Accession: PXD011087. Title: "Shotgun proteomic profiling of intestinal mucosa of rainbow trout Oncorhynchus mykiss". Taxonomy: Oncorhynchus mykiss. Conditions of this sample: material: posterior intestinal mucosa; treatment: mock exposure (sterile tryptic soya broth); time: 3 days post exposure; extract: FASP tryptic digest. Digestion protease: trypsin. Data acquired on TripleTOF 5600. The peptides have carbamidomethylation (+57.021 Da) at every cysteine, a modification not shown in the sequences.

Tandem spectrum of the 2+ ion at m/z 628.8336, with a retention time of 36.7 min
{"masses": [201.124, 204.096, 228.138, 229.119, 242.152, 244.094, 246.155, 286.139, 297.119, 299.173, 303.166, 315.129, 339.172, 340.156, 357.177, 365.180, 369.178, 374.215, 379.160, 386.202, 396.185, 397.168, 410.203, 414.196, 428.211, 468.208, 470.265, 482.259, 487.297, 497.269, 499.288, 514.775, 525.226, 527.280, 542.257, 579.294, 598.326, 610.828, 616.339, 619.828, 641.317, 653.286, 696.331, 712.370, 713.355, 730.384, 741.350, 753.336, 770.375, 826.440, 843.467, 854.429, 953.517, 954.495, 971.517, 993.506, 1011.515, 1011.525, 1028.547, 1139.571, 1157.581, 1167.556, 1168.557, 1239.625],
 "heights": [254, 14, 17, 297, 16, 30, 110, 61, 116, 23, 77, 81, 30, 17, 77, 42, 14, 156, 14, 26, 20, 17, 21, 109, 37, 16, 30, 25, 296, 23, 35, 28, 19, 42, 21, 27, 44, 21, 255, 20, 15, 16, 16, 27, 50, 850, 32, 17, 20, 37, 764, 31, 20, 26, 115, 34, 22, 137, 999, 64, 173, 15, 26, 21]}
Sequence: VEGQLNELQAR
Reliability: near certain, 99%
Also possible: n/a
Calculated monoisotopic mass: 1255.6521 Da
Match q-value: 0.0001
Order taken from the database: A10-R11
Peaks accounted for: {"201.124": "a2", "229.119": "b2", "244.094": "NE internal", "246.155": "y2", "286.139": "b3", "297.119": "EGQ-H2O internal", "299.173": "GQL internal", "315.129": "EGQ internal", "357.177": "y6-NH3(2+)", "374.215": "y3", "386.202": "a4", "396.185": "b4-H2O", "397.168": "b4-NH3", "414.196": "b4", "428.211": "EGQL internal", "470.265": "y4-NH3", "487.297": "y4", "499.288": "a5", "514.775": "y9(2+)", "527.280": "b5", "579.294": "y10(2+)", "598.326": "y5-H2O", "616.339": "y5", "619.828": "precursor-H2O(2+)", "641.317": "b6", "712.370": "y6-H2O", "713.355": "y6-NH3", "730.384": "y6", "753.336": "b7-NH3", "770.375": "b7", "826.440": "y7-NH3", "843.467": "y7", "953.517": "y8-H2O", "954.495": "y8-NH3", "971.517": "y8", "993.506": "b9-H2O", "1011.515": "b9", "1011.525": "y9-NH3", "1028.547": "y9", "1139.571": "y10-H2O", "1157.581": "y10"}